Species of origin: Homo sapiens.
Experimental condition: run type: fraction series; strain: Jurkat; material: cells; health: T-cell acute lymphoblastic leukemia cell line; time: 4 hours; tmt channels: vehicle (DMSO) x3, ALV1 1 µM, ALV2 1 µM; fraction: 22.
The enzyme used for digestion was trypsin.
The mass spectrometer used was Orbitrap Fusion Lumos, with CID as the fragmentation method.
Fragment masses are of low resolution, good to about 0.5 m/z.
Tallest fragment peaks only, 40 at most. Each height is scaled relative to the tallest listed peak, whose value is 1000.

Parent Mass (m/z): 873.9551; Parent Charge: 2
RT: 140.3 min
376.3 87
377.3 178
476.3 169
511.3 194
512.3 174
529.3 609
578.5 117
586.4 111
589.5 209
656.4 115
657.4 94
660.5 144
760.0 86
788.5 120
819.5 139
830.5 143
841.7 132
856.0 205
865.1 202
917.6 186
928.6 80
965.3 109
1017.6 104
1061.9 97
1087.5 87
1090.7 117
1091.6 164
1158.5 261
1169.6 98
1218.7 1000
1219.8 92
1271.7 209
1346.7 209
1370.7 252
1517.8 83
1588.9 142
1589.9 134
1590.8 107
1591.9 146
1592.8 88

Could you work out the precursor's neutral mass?
1745.896 Da, i.e. (m/z − 1.00728) × 2.

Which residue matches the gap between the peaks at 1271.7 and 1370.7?
Subtraction gives 99.0, which matches the residue mass of valine (V) (99.1).

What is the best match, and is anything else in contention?
[TMT6plex]-FVLAQEWDQPER (secure, 99%)

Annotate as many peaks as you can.
b1 (377.3), b2 (476.3), y4-H2O (511.3), y4 (529.3), b3 (589.5), b4 (660.5), b5 (788.5), y6 (830.5), precursor-H2O(2+) (865.1), b6 (917.6), y8 (1087.5), y9 (1158.5), b8 (1218.7), b8 isotope (1219.8), y10 (1271.7), b9 (1346.7), y11 (1370.7)